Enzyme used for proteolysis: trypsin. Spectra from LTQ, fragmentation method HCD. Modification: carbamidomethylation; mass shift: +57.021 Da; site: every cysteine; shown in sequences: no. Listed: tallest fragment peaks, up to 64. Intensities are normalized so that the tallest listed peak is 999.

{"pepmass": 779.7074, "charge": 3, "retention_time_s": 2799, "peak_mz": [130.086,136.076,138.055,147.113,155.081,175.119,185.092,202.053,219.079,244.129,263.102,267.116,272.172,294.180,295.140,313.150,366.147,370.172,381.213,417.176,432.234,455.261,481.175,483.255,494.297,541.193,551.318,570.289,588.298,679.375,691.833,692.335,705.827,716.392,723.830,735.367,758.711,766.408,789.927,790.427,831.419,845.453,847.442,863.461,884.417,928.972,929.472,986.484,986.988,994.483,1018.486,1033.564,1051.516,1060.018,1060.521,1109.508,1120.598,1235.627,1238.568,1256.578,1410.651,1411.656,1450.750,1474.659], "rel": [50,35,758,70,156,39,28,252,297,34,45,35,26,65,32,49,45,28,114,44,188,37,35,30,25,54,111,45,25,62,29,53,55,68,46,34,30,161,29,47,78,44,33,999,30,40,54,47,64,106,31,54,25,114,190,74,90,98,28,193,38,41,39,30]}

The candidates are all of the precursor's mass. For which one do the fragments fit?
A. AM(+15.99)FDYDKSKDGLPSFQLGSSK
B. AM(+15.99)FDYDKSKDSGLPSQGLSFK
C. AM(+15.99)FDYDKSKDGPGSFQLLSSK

B

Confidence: confident
Fragment annotation:
130.086: y1-NH3
136.076: imm(Y)
147.113: y1
155.081: b2-CH4SO
185.092: internal-PS
219.079: b2
244.129: internal-DK
263.102: internal-FD
294.180: y2
295.140: internal-PSQ-H2O
313.150: internal-PSQ
366.147: b3
370.172: internal-PSQG
381.213: y3
417.176: b4-CH4SO
432.234: y8 2+
481.175: b4
483.255: internal-PSQGL
494.297: y4
541.193: internal-FDYD
551.318: y5
570.289: internal-PSQGLS
679.375: y6
766.408: y7
789.927: y15 2+
790.427: y15 2+ iso1
845.453: y8-H2O
847.442: y16 2+
863.461: y8
928.972: y17 2+
929.472: y17 2+ iso1
986.484: y18 2+
986.988: y18 2+ iso1
1033.564: y10
1060.018: y19 2+
1060.521: y19 2+ iso1
1120.598: y11
1235.627: y12
1410.651: b13-CH4SO
1411.656: b13-CH4SO iso1
1450.750: y14
1474.659: b13